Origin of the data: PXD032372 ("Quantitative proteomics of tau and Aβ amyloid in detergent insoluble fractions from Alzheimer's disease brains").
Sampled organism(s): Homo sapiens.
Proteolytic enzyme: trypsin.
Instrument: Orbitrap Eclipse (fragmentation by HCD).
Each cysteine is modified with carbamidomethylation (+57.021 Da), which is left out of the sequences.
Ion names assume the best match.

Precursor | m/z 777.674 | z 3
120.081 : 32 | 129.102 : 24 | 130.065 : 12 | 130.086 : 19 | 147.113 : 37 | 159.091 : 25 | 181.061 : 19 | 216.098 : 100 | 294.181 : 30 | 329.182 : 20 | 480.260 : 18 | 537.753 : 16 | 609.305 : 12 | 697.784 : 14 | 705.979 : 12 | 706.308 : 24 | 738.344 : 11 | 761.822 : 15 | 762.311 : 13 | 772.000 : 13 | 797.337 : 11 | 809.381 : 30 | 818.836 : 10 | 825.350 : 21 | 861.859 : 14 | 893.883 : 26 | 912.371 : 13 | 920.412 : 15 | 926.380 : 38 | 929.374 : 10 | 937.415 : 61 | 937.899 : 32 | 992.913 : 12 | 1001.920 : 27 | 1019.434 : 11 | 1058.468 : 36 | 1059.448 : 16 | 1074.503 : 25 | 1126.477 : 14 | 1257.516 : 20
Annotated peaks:
- 147.113: y1
- 294.181: y2
- 480.260: y3
- 609.305: y4
- 738.344: y5
- 809.381: y6
- 1074.503: y8
- 537.753: y8++
- 825.350: y13++
- 893.883: y14++
- 1001.920: y16++
- 1058.468: y17++
- 705.979: y17+++
- 216.098: b2
- 329.182: b3
- 1126.477: b10
- 1257.516: b11
- 697.784: b12++
- 761.822: b13++
- 797.337: b14++
- 861.859: b15++
- 926.380: b16++
- 129.102: y1-H2O
- 130.086: y1-NH3
- 920.412: y7-NH3
- 992.913: y16-H2O++
- 772.000: prec-NH3+++
- 120.081: immonium F
- 159.091: immonium W
- 706.308: y17+++ M+1
Peptide candidates:
1. SQLESHSDQNMHQAEEWFK (confidence 0.99)
Elemental formula: C99H143N29O35S
Monoisotopic mass: 2330.0022 Da
Explained intensity: 78%
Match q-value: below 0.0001
Protein's organism: Homo sapiens
Measured neutral mass: 2330.000 Da
Residues whose order the peaks leave open: S1-Q2, E4-S5, S7-N10